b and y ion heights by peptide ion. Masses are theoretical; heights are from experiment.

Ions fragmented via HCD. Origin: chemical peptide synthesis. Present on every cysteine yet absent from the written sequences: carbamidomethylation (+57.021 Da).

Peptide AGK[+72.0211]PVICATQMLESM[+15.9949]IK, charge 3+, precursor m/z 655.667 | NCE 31
129.066 = 112 b2+, 147.113 = 398 y1+, 260.197 = 48 y2+, 263.155 = 82 b5++, 312.157 = 57 y5++,
329.182 = 1000 b3+, 399.713 = 30 b7++, 407.232 = 100 y3+, 494.264 = 159 y4+, 525.303 = 330 b5+,
615.305 = 127 b11++, 623.307 = 364 y5+, 671.846 = 56 b12++, 736.391 = 264 y6+, 818.909 = 61 y14++,
867.431 = 295 y7+, 970.503 = 44 b9+, 1096.538 = 166 y9+

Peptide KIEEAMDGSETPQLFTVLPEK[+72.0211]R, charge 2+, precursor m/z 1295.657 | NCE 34
175.119 = 292 y1+, 375.235 = 379 y2+, 500.271 = 82 b4+, 571.309 = 120 b5+, 601.330 = 1000 y4+,
702.349 = 105 b6+, 714.414 = 488 y5+, 813.483 = 185 y6+, 817.376 = 207 b7+, 914.531 = 285 y7+,
1061.599 = 154 y8+, 1174.683 = 68 y9+, 1399.794 = 591 y11+, 1500.842 = 99 y12+, 1773.938 = 119 y15+

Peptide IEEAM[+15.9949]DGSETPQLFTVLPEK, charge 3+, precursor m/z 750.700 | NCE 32
147.113 = 545 y1+, 243.134 = 685 b2+, 276.155 = 180 y2+, 373.208 = 1000 y3+, 417.242 = 86 y7++,
443.214 = 287 b4+, 486.292 = 453 y4+, 585.361 = 115 y5+, 586.340 = 518 y10++, 590.249 = 107 b5+,
636.864 = 74 y11++, 705.276 = 70 b6+, 762.297 = 15 b7+, 773.412 = 65 y14++, 833.477 = 355 y7+,
849.329 = 18 b8+, 939.961 = 91 y17++, 946.561 = 395 y8+, 978.372 = 69 b9+, 1074.619 = 23 y9+,
1079.420 = 76 b10+, 1171.672 = 223 y10+, 1304.531 = 59 b12+

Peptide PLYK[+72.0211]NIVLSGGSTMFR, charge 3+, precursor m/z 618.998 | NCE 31
175.119 = 750 y1+, 211.144 = 199 b2+, 287.665 = 67 b4++, 322.187 = 266 y2+, 344.687 = 165 b5++,
401.229 = 191 b6++, 421.695 = 92 y8++, 450.763 = 194 b7++, 453.228 = 43 y3+, 554.276 = 231 y4+,
574.324 = 219 b4+, 584.313 = 49 y11++, 607.843 = 16 b11++, 641.308 = 26 y5+, 641.335 = 13 y12++,
688.366 = 901 b5+, 698.329 = 223 y6+, 755.350 = 720 y7+, 801.451 = 773 b6+, 842.383 = 1000 y8+,
900.519 = 314 b7+, 955.467 = 677 y9+, 1013.603 = 20 b8+, 1054.535 = 56 y10+, 1167.619 = 18 y11+

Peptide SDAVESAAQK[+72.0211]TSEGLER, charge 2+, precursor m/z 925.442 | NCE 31
175.119 = 1000 y1+, 203.066 = 121 b2+, 274.103 = 593 b3+, 304.162 = 176 y2+, 373.172 = 247 b4+,
417.246 = 30 y3+, 474.267 = 313 y4+, 502.214 = 21 b5+, 560.286 = 125 y9++, 589.246 = 88 b6+,
660.284 = 79 b7+, 690.342 = 388 y6+, 791.389 = 341 y7+, 838.386 = 21 b16++, 859.379 = 80 b9+,
991.505 = 205 y8+, 1119.564 = 254 y9+, 1160.543 = 694 b11+, 1190.601 = 404 y10+, 1261.638 = 703 y11+,
1348.670 = 187 y12+

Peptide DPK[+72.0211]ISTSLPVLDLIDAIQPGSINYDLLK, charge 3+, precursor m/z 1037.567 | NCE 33
147.113 = 142 y1+, 187.144 = 62 y3++, 373.281 = 73 y3+, 413.203 = 472 b3+, 488.308 = 67 y4+,
506.271 = 131 b9++, 526.287 = 287 b4+, 555.806 = 65 b10++, 612.348 = 126 b11++, 613.319 = 111 b5+,
651.371 = 74 y5+, 714.367 = 62 b6+, 726.403 = 71 b13++, 765.414 = 245 y6+, 801.399 = 133 b7+,
914.483 = 403 b8+, 1001.049 = 60 y18++, 1022.552 = 73 y9+, 1110.604 = 126 b10+, 1119.604 = 1000 y10+,
1247.663 = 131 y11+, 1249.691 = 59 y23++, 1338.715 = 130 b12+, 1360.747 = 75 y12+

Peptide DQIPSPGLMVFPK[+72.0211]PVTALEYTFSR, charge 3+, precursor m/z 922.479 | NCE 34
175.119 = 37 y1+, 244.093 = 917 b2+, 262.151 = 22 y2+, 357.177 = 105 b3+, 409.219 = 34 y3+,
454.230 = 7 b4+, 510.267 = 50 y4+, 541.262 = 8 b5+, 642.335 = 18 y11++, 673.330 = 141 y5+,
695.336 = 12 b7+, 742.393 = 42 y12++, 790.413 = 8 b14++, 790.920 = 55 y13++, 802.373 = 130 y6+,
808.420 = 44 b8+, 864.454 = 31 y14++, 915.457 = 143 y7+, 939.460 = 45 b9+, 986.494 = 147 y8+,
1038.529 = 40 b10+, 1087.542 = 290 y9+, 1113.087 = 8 y19++, 1128.585 = 9 b20++, 1185.597 = 41 b11+,
1186.610 = 88 y10+, 1282.650 = 2 b12+, 1283.663 = 1000 y11+, 1482.766 = 5 b13+, 1483.779 = 57 y12+,
1580.832 = 454 y13+, 1727.900 = 118 y14+, 1826.969 = 32 y15+, 1958.009 = 14 y16+

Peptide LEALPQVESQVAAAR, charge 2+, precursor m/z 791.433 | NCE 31
175.119 = 222 y1+, 243.134 = 367 b2+, 246.156 = 16 y2+, 314.171 = 641 b3+, 317.193 = 23 y3+,
388.230 = 75 y4+, 427.255 = 74 b4+, 487.299 = 39 y5+, 578.309 = 287 y11++, 615.357 = 19 y6+,
634.852 = 50 y12++, 702.389 = 86 y7+, 831.432 = 223 y8+, 880.477 = 23 b8+, 930.500 = 155 y9+,
1058.559 = 30 y10+, 1095.568 = 20 b10+, 1155.612 = 1000 y11+, 1268.696 = 14 y12+, 1339.733 = 52 y13+,
1407.748 = 8 b14+

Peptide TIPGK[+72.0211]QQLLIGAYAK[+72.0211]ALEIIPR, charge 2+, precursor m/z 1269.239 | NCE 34
175.119 = 99 y1+, 215.139 = 29 b2+, 272.172 = 242 y2+, 385.256 = 103 y3+, 498.340 = 116 y4+,
627.382 = 84 y5+, 740.466 = 65 y6+, 811.504 = 116 y7+, 825.446 = 26 b7+, 938.531 = 27 b8+,
1011.620 = 92 y8+, 1082.657 = 134 y9+, 1162.173 = 27 y20++, 1245.720 = 164 y10+, 1316.757 = 132 y11+,
1373.779 = 1000 y12+, 1486.863 = 478 y13+, 1599.947 = 358 y14+, 1713.031 = 164 y15+, 1841.089 = 102 y16+,
1969.148 = 51 y17+

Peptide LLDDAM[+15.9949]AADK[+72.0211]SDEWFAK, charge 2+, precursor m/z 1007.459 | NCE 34
147.113 = 623 y1+, 218.150 = 663 y2+, 227.175 = 420 b2+, 342.202 = 157 b3+, 365.218 = 716 y3+,
551.298 = 826 y4+, 675.302 = 175 b6+, 680.340 = 422 y5+, 795.367 = 295 y6+, 882.399 = 607 y7+,
1082.515 = 675 y8+, 1197.542 = 608 y9+, 1268.579 = 1000 y10+, 1339.616 = 837 y11+, 1486.652 = 253 y12+